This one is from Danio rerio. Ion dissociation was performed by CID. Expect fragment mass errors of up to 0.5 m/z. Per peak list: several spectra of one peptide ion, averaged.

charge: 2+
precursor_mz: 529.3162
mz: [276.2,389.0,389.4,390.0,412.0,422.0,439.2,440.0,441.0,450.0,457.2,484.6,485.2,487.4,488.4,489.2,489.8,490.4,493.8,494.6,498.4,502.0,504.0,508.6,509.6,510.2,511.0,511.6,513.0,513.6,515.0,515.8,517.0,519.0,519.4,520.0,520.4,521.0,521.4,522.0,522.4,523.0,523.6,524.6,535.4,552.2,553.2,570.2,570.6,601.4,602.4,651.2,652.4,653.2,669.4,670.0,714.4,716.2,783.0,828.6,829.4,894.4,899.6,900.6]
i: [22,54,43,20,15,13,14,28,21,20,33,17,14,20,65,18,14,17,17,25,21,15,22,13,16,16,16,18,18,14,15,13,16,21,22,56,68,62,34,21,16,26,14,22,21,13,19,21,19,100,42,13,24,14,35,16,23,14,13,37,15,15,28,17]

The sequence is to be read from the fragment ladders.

The precursor ion (m/z 529.3162, charge 2+) has a neutral mass of 1056.618 Da.

y series from the C-terminal end, starting value H2O + H+ (19.018):
y2 276.2: +257.2 = a mass that would fit A + W, or E + K/Q, or R + T
y3 389.0: +112.8 = L/I
y4 488.4: +99.4 = V
y5 601.4: +113.0 = L/I
y6 714.4: +113.0 = L/I
y7 828.6: +114.2 = N
y8 899.6: +71.0 = A
Delta (MH+ - last y): 158.0 = a mass that would fit A + S, or G + T

b series, N-terminal residue first, counted from a proton (1.007):
b? 457.2: +456.2 = unidentified residues
b? 570.2: +113.0 = L/I
b? 669.4: +99.2 = V
Spacing between the final b ion and MH+ minus water: 370.2 = unidentified residues

Sequence with mass gaps: [gap 158.0]ANLLVL[gap 257.2]. L stands for leucine or isoleucine, which have the same mass.

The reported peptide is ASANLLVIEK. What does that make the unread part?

158.0: AS, 158.069 by calculation
257.2: EK, 257.138 by calculation
Calculated mass 1056.618 Da; observed 1056.618 Da.

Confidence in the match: 99%
Peak labels: 276.2 -> y2+, 389.0 -> y3+, 439.2 -> b5-H2O+, 457.2 -> b5+, 488.4 -> y4+, 489.2 -> y4+ M+1, 520.4 -> precursor-H2O++, 570.2 -> b6+, 601.4 -> y5+, 602.4 -> y5+ M+1, 652.4 -> b7-NH3+, 669.4 -> b7+, 714.4 -> y6+, 828.6 -> y7+, 829.4 -> y7+ M+1, 899.6 -> y8+, 900.6 -> y8+ M+1